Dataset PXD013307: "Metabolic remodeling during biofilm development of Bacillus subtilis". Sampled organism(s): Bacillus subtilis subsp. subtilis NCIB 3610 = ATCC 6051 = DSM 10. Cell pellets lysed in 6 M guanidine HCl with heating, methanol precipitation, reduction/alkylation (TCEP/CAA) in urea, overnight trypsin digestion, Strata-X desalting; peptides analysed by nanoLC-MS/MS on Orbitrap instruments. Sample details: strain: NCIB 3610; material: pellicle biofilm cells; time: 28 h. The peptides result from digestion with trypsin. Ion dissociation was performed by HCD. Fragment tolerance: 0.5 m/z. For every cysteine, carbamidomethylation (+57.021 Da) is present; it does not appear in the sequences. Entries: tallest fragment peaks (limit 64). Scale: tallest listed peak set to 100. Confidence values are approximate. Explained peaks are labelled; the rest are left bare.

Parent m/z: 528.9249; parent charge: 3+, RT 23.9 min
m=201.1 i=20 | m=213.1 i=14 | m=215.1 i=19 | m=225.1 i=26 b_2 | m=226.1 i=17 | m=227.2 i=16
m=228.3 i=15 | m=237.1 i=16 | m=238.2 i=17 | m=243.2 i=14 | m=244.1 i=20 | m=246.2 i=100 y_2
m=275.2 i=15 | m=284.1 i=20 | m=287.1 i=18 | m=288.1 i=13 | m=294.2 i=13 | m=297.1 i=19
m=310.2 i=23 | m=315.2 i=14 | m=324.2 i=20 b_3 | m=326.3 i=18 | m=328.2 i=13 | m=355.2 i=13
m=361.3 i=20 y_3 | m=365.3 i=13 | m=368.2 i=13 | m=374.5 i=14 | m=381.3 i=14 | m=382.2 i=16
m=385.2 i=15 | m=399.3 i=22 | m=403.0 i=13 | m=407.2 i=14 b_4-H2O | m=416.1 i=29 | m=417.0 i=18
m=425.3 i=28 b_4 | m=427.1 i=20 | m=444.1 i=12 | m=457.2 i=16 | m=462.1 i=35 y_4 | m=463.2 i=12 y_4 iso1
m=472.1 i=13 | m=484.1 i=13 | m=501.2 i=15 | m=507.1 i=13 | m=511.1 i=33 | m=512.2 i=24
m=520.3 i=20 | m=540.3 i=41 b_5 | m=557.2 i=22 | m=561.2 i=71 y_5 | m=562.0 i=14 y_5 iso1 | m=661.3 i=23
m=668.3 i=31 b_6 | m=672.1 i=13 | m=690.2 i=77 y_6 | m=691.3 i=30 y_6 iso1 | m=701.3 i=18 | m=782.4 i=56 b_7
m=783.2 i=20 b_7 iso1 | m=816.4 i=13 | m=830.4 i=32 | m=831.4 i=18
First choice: HSVTDQNIEVTDAR (prob. 0.99)
Modifications: none | Formula: C64H105N21O26 | Calculated mass: 1583.7540 Da | Source protein: Putative phage-related protein YobO (yobO, O34433) | Protein positions: 39-52 | Residues the ladder does not order: H1-S2, A13-R14